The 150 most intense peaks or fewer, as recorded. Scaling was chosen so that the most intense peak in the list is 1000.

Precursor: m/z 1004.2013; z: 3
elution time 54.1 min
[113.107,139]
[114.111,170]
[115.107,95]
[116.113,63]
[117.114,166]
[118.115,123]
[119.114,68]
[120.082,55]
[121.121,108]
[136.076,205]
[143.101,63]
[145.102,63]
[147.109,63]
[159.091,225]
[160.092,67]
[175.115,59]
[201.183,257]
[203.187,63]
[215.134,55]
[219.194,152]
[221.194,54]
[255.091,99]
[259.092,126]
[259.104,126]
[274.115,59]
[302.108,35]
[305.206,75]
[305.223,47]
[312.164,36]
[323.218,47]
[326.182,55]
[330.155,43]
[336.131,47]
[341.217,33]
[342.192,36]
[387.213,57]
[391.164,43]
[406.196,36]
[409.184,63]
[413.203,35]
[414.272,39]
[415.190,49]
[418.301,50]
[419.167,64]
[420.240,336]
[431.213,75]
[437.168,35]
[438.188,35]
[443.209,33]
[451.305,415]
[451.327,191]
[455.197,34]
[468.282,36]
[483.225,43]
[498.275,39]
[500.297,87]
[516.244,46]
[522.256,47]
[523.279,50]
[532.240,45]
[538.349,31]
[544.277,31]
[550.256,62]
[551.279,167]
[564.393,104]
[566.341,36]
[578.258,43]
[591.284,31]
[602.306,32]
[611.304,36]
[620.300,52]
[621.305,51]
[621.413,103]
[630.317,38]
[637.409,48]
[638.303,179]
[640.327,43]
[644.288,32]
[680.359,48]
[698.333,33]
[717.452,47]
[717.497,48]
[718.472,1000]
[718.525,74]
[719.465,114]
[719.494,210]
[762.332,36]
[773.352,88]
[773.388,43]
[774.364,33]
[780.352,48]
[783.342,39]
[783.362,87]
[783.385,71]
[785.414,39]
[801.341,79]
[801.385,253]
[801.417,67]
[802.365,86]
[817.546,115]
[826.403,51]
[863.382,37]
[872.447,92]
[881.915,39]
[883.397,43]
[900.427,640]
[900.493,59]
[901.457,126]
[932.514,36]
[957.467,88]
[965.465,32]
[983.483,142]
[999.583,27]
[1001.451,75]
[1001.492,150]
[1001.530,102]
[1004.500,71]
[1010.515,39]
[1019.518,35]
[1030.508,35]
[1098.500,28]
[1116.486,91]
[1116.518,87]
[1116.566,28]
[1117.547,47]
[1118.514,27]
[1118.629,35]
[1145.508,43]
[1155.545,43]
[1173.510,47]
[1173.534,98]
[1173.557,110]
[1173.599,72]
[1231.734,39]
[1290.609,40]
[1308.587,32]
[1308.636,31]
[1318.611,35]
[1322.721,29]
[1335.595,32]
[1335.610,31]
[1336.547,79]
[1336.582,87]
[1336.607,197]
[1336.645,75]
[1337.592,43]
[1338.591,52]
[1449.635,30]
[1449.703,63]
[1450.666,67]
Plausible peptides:
1. (+304.21)-DMSYVTNGYLETTLDWVPGIK(+304.21), probability 99%
Modifications: an iTRAQ 8-plex tag on the N-terminus and an iTRAQ 8-plex tag on K21; Chemical formula: C123[13C]14H212N30[15N]2O41S; Theoretical neutral mass: 3009.5619 Da; Bonds covered: 13 of 20; Precursor neutral mass: 3009.582 Da; Residues the ladder does not order: N7-Y9, L10-T13, D15-W16, I20-K21
Ion assignments:
* 718.47 = y4
* 900.43 = b5
* 420.24 = b1
* 801.39 = b4
* 159.09 = immonium W
* 136.08 = immonium Y
* 638.30 = b3
* 114.11 = reporter ion
* 551.28 = b2
* 117.11 = reporter ion
* 1001.49 = b6
* 983.48 = b6-H2O
* 113.11 = reporter ion
* 118.12 = reporter ion
* 817.55 = y5
* 121.12 = reporter ion
* 564.39 = y2
* 621.41 = y3
* 115.11 = reporter ion
* 872.45 = a5
* 783.36 = b4-H2O
* 431.21 = int TTLD
* 119.11 = reporter ion
* 116.11 = reporter ion
* 620.30 = b3-H2O
* 523.28 = a2
* 516.24 = int TLDW
* 1155.55 = b8-NH3
* 1231.73 = y8
* 406.20 = int YLE
* 1118.63 = y7
* 1318.61 = b9-NH3
* 1335.61 = b9
* 1098.50 = b7-NH3

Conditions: Source species: Arachis hypogaea. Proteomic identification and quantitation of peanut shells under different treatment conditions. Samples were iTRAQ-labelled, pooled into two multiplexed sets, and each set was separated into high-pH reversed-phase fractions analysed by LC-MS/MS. Digest: trypsin. Instrument of acquisition: TripleTOF 5600.